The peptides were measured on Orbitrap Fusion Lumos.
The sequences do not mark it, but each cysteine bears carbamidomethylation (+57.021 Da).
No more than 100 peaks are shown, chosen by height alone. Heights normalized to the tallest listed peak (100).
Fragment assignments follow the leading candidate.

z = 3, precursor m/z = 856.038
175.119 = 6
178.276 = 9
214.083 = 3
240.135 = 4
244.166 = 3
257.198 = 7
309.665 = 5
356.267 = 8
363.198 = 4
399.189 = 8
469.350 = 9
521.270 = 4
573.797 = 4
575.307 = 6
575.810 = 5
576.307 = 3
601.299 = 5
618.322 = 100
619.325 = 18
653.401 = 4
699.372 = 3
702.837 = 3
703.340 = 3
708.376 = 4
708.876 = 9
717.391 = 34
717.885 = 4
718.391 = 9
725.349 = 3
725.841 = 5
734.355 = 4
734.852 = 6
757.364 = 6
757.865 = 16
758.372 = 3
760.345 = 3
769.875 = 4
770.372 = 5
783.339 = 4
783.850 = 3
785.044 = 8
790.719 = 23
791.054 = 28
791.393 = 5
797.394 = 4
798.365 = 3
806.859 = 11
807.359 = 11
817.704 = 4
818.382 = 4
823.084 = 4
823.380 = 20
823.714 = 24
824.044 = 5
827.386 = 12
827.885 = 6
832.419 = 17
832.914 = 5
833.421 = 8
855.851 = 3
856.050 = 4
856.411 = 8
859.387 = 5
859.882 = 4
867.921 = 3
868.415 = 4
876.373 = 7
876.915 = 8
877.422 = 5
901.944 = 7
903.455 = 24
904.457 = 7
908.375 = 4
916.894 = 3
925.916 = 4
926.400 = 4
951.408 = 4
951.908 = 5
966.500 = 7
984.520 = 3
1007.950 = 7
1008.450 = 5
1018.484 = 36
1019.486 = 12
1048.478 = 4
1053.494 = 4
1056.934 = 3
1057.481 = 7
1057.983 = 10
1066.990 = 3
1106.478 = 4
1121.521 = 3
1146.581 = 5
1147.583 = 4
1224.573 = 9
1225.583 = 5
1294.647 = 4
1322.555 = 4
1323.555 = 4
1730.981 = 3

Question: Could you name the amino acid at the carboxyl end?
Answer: Arginine, written R.

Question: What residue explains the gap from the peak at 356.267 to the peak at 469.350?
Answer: Gap: 113.083 | Match: leucine or isoleucine (L/I) | Residue mass: 113.084

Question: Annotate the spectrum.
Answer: 175.119 -> y1 +R, 363.198 -> y3 +ST, 521.270 -> y5 +GT, 618.322 -> y6 +P, 309.665 -> y6 2+, 717.391 -> y7 +V, 832.419 -> y8 +D, 903.455 -> y9 +A, 1018.484 -> y10 +D, 1146.581 -> y11 +K, 573.797 -> y11 2+, 702.837 -> y13 2+ +EE, 760.345 -> y14 2+ +D, 908.375 -> y16 2+ +S[Phospho]E, 257.198 -> b2 +KK, 356.267 -> b3 +V, 469.350 -> b4 +L, 601.299 -> y6-NH3, 859.387 -> y16-H3PO4 2+, 916.894 -> y17-H3PO4 2+, 1056.934 -> y19-H3PO4 2+, 1106.478 -> y20-H3PO4 2+, 653.401 -> b6-H3PO4, 734.355 -> b6-NH3, 1322.555 -> b11-H3PO4, 783.339 -> b13-H3PO4 2+, 876.373 -> b15-H3PO4 2+, 925.916 -> b16-H3PO4 2+, 823.380 -> precursor-H3PO4 3+, 856.050 -> precursor 3+, 619.325 -> y6 isotope, 703.340 -> y13 2+ isotope, 718.391 -> y7 isotope, 783.850 -> b13-H3PO4 2+ isotope, 823.714 -> precursor-H3PO4 3+ isotope, 824.044 -> precursor-H3PO4 3+ 2nd isotope, 833.421 -> y8 isotope, 859.882 -> y16-H3PO4 2+ isotope, 904.457 -> y9 isotope, 1019.486 -> y10 isotope, 1147.583 -> y11 isotope, 1323.555 -> b11-H3PO4 isotope

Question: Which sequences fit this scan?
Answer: KKVLS[Phospho]DS[Phospho]EDEEKDADVPGTSTR (firm)

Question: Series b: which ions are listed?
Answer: b2, b3 and b4.

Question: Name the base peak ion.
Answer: Ion: y6. m/z: 618.322. Corresponds to the last 6 residues (PGTSTR), charge 1+.

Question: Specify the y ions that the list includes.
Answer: y1, y3, y5, y6, y7, y8, y9, y10, y11, y13, y14 and y16.